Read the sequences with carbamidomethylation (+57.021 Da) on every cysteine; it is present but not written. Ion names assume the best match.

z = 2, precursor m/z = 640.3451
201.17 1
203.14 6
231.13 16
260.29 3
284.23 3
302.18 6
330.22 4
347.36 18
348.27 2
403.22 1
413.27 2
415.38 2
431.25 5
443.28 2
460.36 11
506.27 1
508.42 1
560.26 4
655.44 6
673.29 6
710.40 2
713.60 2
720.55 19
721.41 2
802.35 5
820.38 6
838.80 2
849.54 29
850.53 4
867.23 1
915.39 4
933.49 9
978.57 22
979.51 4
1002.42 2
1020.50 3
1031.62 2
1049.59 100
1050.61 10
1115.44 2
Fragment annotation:
y2 +LK 260.29
y3 +S 347.36
y4 +L 460.36
y6 +LF 720.55
y7 +E 849.54
y8 +E 978.57
y9 +A 1049.59
b2 +TE 231.13
b3 +A 302.18
b4 +E 431.25
b5 +E 560.26
b6 +L 673.29
b7 +F 820.38
b8 +L 933.49
b9 +S 1020.50
y3-NH3 330.22
y9-H2O 1031.62
b3-H2O 284.23
b6-H2O 655.44
b7-H2O 802.35
b8-H2O 915.39
a2 203.14
y6 iso1 721.41
y7 iso1 850.53
y8 iso1 979.51
y9 iso1 1050.61
Suggested sequence: TEAEELFLSLK
Match probability: 99%
Mods: none
Molecular formula: C58H94N12O20
Monoisotopic mass: 1278.6707 Da
Mass error: +3.8 ppm
Share of listed intensity explained: 93%
Backbone bonds with an ion: 8 of 10
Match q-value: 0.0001
Observed mass: 1278.676 Da

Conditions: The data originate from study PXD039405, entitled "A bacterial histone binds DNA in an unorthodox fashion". Sample conditions: organism: Bdellovibrio bacteriovorus; material: cells; extract: sucrose gradient top fraction (soluble cytosolic proteins); method: LTQ Orbitrap Velos, CID, 120 min stepped gradient. The digesting enzyme was trypsin. For these spectra the fragmentation method was CID. Fragment tolerance: 0.5 m/z.